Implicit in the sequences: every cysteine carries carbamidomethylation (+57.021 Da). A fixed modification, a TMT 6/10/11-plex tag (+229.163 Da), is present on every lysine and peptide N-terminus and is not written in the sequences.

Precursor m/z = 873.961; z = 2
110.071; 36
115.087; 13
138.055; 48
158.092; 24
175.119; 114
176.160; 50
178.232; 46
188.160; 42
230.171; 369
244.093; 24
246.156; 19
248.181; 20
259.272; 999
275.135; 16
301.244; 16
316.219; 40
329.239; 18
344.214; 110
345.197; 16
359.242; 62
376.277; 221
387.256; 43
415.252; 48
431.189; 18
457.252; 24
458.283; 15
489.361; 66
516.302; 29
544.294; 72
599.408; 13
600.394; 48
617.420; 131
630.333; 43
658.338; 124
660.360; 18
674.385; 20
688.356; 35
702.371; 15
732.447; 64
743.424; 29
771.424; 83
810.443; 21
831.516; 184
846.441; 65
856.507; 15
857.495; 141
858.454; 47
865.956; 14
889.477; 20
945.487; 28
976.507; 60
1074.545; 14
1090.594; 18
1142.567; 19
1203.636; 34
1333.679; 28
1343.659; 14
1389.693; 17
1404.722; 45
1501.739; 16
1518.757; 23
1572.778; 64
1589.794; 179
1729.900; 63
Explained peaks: cleaved tag (230.17), b_4 (658.34), y_1 (175.12), b_1 (344.21), b_5 (771.42), b_3 (544.29), y_3 (359.24), y_9 (976.51), b_2 (415.25), b_6 (858.45), a_2 (387.26), a_1 (316.22), y_11 (1203.64), a_5 (743.42), a_3 (516.30), b_7 (945.49), y_1-NH3 (158.09), y_6 (674.39), y_8 (889.48), b_9-H2O (1142.57), y_2 (246.16)
Proposed peptide: NAENISSQSVEIAR
Conf.: 99%
Next best: n/a
Formula: C69[13C]4H124N21[15N]O27
Explained intensity: 32%
Cleavages seen: 11 of 13
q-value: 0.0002
Source protein: Uncharacterized protein YceH (yceH, O34833)
Order taken from the database: S9-E11

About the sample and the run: Source organism: Bacillus subtilis PY79. Experimental condition: strain: PY79; material: mature spores; extract: high pH reversed-phase peptide fraction; fraction: 1. Digestion enzyme: trypsin. Instrument for these spectra: Orbitrap Fusion.